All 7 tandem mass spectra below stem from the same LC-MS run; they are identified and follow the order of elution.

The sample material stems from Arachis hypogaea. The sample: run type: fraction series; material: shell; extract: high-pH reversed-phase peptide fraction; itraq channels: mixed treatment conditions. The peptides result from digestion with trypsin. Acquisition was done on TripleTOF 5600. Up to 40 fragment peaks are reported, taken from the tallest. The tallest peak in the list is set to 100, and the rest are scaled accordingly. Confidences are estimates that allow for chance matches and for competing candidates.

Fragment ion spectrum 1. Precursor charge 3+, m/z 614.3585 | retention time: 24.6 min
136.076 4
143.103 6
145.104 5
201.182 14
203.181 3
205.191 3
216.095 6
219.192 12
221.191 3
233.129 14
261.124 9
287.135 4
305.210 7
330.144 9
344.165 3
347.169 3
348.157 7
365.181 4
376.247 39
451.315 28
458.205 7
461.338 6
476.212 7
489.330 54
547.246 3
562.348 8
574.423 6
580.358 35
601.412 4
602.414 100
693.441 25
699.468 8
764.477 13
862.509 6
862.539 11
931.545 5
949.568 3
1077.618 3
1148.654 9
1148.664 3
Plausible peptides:
1. (+304.21)-AILPYSQALEK(+304.21), high, 99%
Molecular formula: C71[13C]14H141N19[15N]2O23
Fragment matches:
y1+ 451.315
y2+ 580.358
y3+ 693.441
y4+ 764.477
b1+ 376.247
b2+ 489.330
b3+ 602.414
b4+ 699.468
b6+ 949.568
b7+ 1077.618
b8+ 1148.664
y2-H2O+ 562.348
b6-H2O+ 931.545
a2+ 461.338
a3+ 574.423
SQ internal 216.095
PY-CO internal 233.129
PY internal 261.124
SQA internal 287.135
PYSQ internal 476.212
PYSQA internal 547.246
imm(Y) 136.076
intact tag 305.210

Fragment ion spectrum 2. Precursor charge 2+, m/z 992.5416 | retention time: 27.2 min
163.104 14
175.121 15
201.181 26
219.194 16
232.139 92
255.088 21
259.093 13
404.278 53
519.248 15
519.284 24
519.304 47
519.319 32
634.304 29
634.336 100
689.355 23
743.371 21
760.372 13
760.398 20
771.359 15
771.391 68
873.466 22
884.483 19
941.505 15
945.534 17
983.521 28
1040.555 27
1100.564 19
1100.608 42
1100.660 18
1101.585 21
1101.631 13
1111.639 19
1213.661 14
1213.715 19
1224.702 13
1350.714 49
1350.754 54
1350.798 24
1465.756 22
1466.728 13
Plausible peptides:
1. (+304.21)-VDDHIGVAIAGLTADGR, high, 99%
Molecular formula: C78[13C]7H142N25[15N]O28
Fragment matches:
y1+ 175.121
y2+ 232.139
y5+ 519.248
y7+ 689.355
y8+ 760.398
y9+ 873.466
y12+ 1100.608
y14+ 1350.754
y15+ 1465.756
b1+ 404.278
b2+ 519.304
b3+ 634.336
b4+ 771.391
b5+ 884.483
b6+ 941.505
b7+ 1040.555
b9+ 1224.702
y8-NH3+ 743.371
p-H2O++ 983.521

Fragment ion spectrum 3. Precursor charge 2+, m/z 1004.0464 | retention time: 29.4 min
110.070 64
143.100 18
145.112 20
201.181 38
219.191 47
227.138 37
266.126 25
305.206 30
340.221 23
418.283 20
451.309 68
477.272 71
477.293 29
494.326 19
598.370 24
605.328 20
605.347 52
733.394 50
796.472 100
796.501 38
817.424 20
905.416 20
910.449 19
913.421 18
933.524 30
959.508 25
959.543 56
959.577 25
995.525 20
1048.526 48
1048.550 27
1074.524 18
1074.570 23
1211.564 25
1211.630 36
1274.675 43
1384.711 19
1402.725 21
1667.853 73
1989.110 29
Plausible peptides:
1. (+42.01)-ALLHQQTVDYPTFK(+304.21), high, 99%
Molecular formula: C86[13C]7H143N22[15N]O26; Protein's organism: Arachis hypogaea
Fragment matches:
y1+ 451.309
y4+ 796.501
y5+ 959.543
y6+ 1074.570
y8+ 1274.675
y9+ 1402.725
y11+ 1667.853
b2+ 227.138
b3+ 340.221
b4+ 477.272
b5+ 605.347
b6+ 733.394
b8+ 933.524
b9+ 1048.550
y9-H2O+ 1384.711
b7-NH3+ 817.424
p-NH3++ 995.525
imm(H) 110.070

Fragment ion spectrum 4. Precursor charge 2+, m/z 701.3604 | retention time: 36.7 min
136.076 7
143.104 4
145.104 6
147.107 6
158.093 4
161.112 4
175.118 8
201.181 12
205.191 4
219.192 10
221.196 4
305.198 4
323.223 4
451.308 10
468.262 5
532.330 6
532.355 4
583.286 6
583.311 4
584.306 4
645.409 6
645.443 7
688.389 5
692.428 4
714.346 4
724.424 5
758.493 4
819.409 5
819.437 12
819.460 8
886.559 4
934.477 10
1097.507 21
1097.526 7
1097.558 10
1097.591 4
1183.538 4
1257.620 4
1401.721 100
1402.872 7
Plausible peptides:
1. (+304.21)-YDMLAELSR, high, 98%
Molecular formula: C54[13C]7H100N15[15N]O19S
Fragment matches:
y1+ 175.118
y6+ 688.389
y7+ 819.437
y8+ 934.477
b2+ 583.311
b3+ 714.346
y1-NH3+ 158.093
imm(Y) 136.076

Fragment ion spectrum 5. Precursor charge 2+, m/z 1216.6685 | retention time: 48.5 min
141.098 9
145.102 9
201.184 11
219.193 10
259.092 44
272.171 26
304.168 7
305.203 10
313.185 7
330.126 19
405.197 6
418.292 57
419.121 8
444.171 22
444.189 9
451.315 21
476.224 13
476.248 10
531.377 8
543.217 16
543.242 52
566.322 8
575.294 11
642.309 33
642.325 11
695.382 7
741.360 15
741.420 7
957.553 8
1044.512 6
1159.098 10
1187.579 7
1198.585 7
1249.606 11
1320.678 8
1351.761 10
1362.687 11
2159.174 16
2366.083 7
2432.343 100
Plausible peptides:
1. (+304.21)-LPSIQNIIYFEDEDK(+304.21), fairly high, 90%
Molecular formula: C97[13C]14H174N24[15N]2O34
Fragment matches:
y1+ 451.315
y3+ 695.382
y7+ 1249.606
y8+ 1362.687
b1+ 418.292
b6+ 957.553

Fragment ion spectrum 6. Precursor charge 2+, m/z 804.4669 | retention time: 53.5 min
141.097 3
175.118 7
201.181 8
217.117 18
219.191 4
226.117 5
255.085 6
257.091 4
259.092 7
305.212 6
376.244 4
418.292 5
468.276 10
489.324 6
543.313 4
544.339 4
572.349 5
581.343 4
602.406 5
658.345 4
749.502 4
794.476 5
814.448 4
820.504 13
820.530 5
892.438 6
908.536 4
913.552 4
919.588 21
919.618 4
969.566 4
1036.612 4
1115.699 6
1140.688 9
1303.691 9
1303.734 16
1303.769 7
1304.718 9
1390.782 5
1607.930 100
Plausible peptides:
1. (+304.21)-YLNVLEVLGGAR, fairly high, 90%
Molecular formula: C66[13C]7H122N19[15N]O20
Fragment matches:
y1+ 175.118
y6+ 572.349
y9+ 913.552
y11+ 1140.688
b1+ 468.276
b4+ 794.476
b6+ 1036.612
intact tag 305.212

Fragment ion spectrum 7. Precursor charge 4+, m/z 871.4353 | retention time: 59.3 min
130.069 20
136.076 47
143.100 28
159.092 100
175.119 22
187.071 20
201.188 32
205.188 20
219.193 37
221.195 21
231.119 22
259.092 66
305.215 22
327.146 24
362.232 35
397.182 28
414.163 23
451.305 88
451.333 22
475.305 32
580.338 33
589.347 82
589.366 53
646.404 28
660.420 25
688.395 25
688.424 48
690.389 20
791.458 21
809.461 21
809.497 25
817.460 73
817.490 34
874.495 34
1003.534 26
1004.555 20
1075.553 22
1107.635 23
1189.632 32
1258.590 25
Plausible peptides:
1. (+304.21)-GLNVEGEADSWDFGVGAGFYLNATQEK(+304.21), fairly high, 90%
Molecular formula: C142[13C]14H232N38[15N]2O50
Fragment matches:
y4+ 809.461
y7+ 1107.635
b1+ 362.232
b3+ 589.366
b4+ 688.424
b5+ 817.460
b6+ 874.495
b7+ 1003.534
y4-H2O+ 791.458
imm(Y) 136.076
imm(W) 159.092